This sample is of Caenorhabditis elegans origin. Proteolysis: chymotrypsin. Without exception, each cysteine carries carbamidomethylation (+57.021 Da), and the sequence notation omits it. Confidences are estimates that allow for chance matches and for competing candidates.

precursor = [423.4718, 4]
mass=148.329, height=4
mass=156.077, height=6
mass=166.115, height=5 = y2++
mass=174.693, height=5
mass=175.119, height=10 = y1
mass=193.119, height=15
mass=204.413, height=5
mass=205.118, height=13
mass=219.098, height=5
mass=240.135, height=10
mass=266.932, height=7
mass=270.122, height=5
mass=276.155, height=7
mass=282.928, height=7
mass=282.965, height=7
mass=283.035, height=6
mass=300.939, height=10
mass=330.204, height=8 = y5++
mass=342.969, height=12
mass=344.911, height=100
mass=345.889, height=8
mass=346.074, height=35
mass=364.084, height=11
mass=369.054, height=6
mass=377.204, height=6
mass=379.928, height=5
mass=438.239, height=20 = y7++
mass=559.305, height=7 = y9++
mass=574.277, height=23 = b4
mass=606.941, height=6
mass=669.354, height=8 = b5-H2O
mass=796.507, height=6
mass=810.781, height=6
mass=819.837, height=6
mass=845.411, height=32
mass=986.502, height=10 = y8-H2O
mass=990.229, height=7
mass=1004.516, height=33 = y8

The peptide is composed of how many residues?
It has 13 residues.

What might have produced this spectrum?
CREKIESEKAERR, 99%

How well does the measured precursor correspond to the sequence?
Calculated m/z 423.4718 implies an error of 0.0 ppm.